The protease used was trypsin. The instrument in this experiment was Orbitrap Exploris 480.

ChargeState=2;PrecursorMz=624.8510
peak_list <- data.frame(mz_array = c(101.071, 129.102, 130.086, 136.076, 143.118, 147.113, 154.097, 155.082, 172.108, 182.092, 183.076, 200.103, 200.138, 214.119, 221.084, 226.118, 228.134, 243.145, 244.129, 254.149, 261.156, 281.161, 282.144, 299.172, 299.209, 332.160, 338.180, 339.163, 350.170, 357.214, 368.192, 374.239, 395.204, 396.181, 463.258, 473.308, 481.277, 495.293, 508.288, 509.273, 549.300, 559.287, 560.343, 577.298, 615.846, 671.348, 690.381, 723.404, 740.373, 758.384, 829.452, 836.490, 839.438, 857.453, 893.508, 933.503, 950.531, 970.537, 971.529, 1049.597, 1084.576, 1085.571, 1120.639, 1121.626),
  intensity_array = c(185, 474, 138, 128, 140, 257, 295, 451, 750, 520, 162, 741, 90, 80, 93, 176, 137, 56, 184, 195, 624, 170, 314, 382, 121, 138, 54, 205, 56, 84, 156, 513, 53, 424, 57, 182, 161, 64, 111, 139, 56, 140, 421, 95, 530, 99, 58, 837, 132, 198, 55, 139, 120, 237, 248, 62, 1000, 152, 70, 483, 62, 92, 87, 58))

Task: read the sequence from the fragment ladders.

Taking the precursor at m/z 624.8510 with its charge of 2+, we get a neutral mass of 1247.687 Da.

The y series is read from the C-terminus and starts from water plus a proton (19.018):
y1 147.113: +128.095 = K
y2 261.156: +114.043 = N
y3 374.239: +113.083 = L/I
y4 473.308: +99.069 = V
y5 560.343: +87.035 = S
y6 723.404: +163.061 = Y
y7 836.490: +113.086 = L/I
y8 893.508: +57.018 = G
y9 950.531: +57.023 = G
y10 1049.597: +99.066 = V
y11 1120.639: +71.042 = A
End of the y ladder to MH+: 128.06 = Q

b ladder, starting at 1.007 for a proton, read from the N-terminus:
b2 200.103: +199.096 = possibly A + Q (order not shown)
b3 299.172: +99.069 = V

The peptide comes out as QAVGGIYSVLNK, calculated mass 1247.687 Da. These steps cannot tell L from I.

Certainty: 99%
Marked peaks:
- 147.113: y1
- 261.156: y2
- 374.239: y3
- 473.308: y4
- 560.343: y5
- 723.404: y6
- 836.490: y7
- 893.508: y8
- 950.531: y9
- 1049.597: y10
- 1120.639: y11
- 200.103: b2
- 299.172: b3
- 129.102: y1-18
- 130.086: y1-17
- 243.145: y2-18
- 244.129: y2-17
- 357.214: y3-17
- 933.503: y9-17
- 182.092: b2-18
- 183.076: b2-17
- 281.161: b3-18
- 282.144: b3-17
- 338.180: b4-18
- 339.163: b4-17
- 395.204: b5-18
- 508.288: b6-18
- 509.273: b6-17
- 671.348: b7-18
- 758.384: b8-18
- 857.453: b9-18
- 970.537: b10-18
- 971.529: b10-17
- 1084.576: b11-18
- 1085.571: b11-17
- 101.071: a1
- 172.108: a2
- 615.846: precursor-18(2+)
- 200.138: internal-LN-28
- 214.119: internal-VGG
- 228.134: internal-LN
- 332.160: internal-YSV-18
- 350.170: internal-YSV
- 463.258: internal-IYSV
- 136.076: immonium Y